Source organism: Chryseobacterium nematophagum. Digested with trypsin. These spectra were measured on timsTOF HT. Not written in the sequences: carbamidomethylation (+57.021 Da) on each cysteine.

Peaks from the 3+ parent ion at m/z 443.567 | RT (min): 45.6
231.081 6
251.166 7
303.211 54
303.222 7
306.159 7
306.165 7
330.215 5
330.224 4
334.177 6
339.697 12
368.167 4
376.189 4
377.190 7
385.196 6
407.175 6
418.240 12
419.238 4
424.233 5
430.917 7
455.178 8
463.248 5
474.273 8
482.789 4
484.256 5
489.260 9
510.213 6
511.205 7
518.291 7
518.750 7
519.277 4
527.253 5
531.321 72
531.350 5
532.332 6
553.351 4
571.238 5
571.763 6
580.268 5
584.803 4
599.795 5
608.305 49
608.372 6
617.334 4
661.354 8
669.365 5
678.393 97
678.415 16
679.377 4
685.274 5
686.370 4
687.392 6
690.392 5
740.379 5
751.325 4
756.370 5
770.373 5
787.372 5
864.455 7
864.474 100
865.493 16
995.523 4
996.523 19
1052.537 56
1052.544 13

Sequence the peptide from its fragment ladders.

Precursor m/z = 443.567, charge = 3+, neutral mass = 1327.679 Da.

With water plus a proton (19.018) as the starting point, the y ladder from the C-terminus reads:
y2 303.211: +284.193 = a gap that could be K + R
y3 418.240: +115.029 = D
y4 531.321: +113.081 = L/I
y5 678.393: +147.072 = F
y6 864.474: +186.081 = W
y7 995.523: +131.049 = M
y8 1052.537: +57.014 = G
From the last y ion up to MH+: 276.15 = a gap that could be L/I + Y

Together the steps give <gap 276.15>GMWFLD<gap 284.193>, with each open stretch written as its mass. L is written for L/I.

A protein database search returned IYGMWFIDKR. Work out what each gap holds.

276.15: IY, 276.147 by calculation
284.193: KR, 284.196 by calculation
Calculated mass 1327.675 Da; observed 1327.679 Da.

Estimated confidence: 0.99
Identified fragments:
864.47 y6
678.39 y5
531.32 y4
1052.54 y8
303.21 y2
608.31 y9^2
339.70 y5^2
418.24 y3
489.26 y7-H2O^2
661.35 y5-NH3
334.18 b3
599.80 y9-NH3^2
424.23 y6-NH3^2
995.52 y7
376.19 int. FID